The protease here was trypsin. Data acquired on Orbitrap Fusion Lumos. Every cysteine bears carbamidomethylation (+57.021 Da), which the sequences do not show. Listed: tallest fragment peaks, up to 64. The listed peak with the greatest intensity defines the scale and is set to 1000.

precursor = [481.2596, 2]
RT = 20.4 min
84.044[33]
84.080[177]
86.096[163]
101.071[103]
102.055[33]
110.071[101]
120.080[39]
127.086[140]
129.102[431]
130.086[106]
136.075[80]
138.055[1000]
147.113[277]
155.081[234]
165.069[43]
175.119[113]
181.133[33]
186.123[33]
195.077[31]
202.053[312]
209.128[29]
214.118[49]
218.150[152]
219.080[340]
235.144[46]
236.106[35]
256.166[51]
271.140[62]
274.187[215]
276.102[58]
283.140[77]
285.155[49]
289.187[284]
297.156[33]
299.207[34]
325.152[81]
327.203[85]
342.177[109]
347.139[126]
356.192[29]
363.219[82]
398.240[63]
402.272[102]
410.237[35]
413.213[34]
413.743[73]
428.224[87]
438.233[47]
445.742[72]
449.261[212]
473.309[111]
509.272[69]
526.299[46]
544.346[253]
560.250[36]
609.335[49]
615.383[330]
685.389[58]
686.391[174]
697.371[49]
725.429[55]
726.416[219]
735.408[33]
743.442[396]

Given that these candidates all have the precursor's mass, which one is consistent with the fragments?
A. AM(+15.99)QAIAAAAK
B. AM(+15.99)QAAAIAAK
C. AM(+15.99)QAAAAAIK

Which one? B, AM(+15.99)QAAAIAAK. b and y ions with a match: 9 for A, 12 for B and 10 for C.

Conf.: 99%
Marked peaks: y_1-H2O at 129.102 | y_8 at 743.442 | b_2 at 219.080 | y_7 at 615.383 | y_3 at 289.187 | y_1 at 147.113 | y_6 at 544.346 | b_2-CH4SO at 155.081 | y_8-NH3 at 726.416 | parent-CH4SO++ at 449.261 | imm K-NH3 at 84.080 | imm L/I at 86.096 | y_2 at 218.150 | b_3 at 347.139 | y_5 at 473.309 | internal QAAA at 342.177 | y_1-NH3 at 130.086 | imm Q at 101.071 | y_4 at 402.272 | internal AAAI at 327.203 | b_3-CH4SO at 283.140 | y_9-CH4SO++ at 413.743 | y_9++ at 445.742 | internal QAA at 271.140 | internal AAI at 256.166 | internal AAA at 214.118 | b_7-CH4SO at 609.335 | b_6 at 560.250 | imm Q-NH3 at 84.044